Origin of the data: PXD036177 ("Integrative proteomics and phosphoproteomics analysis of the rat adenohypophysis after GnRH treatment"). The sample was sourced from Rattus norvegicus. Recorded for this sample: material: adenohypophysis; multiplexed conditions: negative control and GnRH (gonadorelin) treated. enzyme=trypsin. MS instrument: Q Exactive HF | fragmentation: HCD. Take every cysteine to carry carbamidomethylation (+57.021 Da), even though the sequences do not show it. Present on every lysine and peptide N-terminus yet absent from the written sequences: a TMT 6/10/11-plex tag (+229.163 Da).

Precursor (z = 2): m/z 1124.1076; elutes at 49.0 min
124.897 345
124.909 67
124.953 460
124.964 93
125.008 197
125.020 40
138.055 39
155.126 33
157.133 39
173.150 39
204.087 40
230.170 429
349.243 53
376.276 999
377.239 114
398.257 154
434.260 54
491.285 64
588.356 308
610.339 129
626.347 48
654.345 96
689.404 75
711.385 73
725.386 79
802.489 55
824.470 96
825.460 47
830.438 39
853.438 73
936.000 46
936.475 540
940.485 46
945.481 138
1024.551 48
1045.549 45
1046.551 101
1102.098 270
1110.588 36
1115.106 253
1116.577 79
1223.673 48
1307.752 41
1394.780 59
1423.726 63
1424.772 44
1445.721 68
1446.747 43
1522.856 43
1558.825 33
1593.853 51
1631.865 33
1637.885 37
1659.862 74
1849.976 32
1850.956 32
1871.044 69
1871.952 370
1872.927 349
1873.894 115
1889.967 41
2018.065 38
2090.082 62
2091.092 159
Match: FGGYAQSGLLAEITPDK with a sodium ion in place of a proton (+21.982 Da); the site is not settled
Assignment confidence: 90%
Protein match: Maltose/maltodextrin-binding periplasmic protein (malE, P0AEX9)
Location: 93-109
Taxon: Escherichia coli
Marked peaks:
  376.276 y1
  936.475 y6-17
  230.170 tag ion
  1871.952 b16
  588.356 y3
  1115.106 parent-18^2+
  377.239 b1
  654.345 b4
  725.386 b5
  689.404 y4
  1659.862 b14
  853.438 b6
  1445.721 b12
  491.285 b3
  1394.780 y11
  802.489 y5
  434.260 b2
  349.243 a1
  1593.853 y13
  1024.551 y7
  1223.673 b10
  940.485 b7
  936.000 y16^2+
  1522.856 y12
  1307.752 y10
  1110.588 b9
  1558.825 b13
  1631.865 a14